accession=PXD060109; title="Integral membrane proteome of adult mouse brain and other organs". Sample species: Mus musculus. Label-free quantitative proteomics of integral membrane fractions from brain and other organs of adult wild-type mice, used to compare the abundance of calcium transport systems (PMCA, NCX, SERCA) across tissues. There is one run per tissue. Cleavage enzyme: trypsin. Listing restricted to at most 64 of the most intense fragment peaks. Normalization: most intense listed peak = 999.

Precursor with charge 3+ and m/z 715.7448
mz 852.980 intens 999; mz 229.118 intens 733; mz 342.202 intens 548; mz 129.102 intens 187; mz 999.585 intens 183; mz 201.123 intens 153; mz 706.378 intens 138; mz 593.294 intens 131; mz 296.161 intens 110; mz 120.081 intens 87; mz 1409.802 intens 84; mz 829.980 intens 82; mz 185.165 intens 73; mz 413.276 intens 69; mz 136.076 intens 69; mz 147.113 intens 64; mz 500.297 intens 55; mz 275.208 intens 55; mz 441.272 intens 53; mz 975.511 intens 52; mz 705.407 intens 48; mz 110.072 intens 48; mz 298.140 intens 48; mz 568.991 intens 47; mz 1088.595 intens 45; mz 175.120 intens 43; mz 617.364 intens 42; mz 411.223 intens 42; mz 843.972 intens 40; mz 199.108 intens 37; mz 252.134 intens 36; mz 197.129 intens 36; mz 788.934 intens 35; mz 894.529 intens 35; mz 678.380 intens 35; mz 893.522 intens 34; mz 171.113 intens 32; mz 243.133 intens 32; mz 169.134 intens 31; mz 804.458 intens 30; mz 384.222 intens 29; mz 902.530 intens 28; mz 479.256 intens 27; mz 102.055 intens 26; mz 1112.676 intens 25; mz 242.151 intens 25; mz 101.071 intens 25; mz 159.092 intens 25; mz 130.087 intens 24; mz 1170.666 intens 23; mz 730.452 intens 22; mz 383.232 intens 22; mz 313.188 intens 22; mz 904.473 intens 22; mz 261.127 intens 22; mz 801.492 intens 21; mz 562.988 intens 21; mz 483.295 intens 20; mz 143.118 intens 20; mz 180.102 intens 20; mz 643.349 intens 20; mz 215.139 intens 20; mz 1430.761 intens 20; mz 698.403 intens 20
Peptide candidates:
#1 VELVPPTPAEIPTAIQS(fo)VKK (probable)
Molecular formula: C98H165N23O30
Calculated mass: 2144.2093 Da
Mass error: +1.5 ppm
Intensity explained: 79%
Backbone bonds with an ion: 13 of 19
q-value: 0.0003
Protein's organism: Mus musculus
Stretches of unproven order: V1-E2, P6-T7, P8-E10, Q16-V18
Peaks accounted for: y1 147.113, y2 275.208, y5 617.364, y6 730.452, y7 801.492, y8 902.530, y9 999.585, y9 2+ 500.297, y10 1112.676, y13 1409.802, y13 2+ 705.407, y15 2+ 804.458, y16 2+ 852.980, b2 229.118, b3 342.202, b4 441.272, y1-H2O 129.102, y1-NH3 130.087, y16-H2O 2+ 843.972, y17-H2O 2+ 893.522, a2 201.123, a4 413.276, internal-VP-CO 169.134, internal-PT-CO 171.113, internal-VP 197.129, internal-PT 199.108, internal-EL-CO 215.139, internal-IQ 242.151, internal-EL 243.133, internal-PPT 296.161, internal-PAE 298.140, internal-AIQ 313.188, internal-IPTA 383.232, internal-PAEI 411.223, internal-PPTPAE 593.294, Imm-Q 101.071, Imm-E 102.055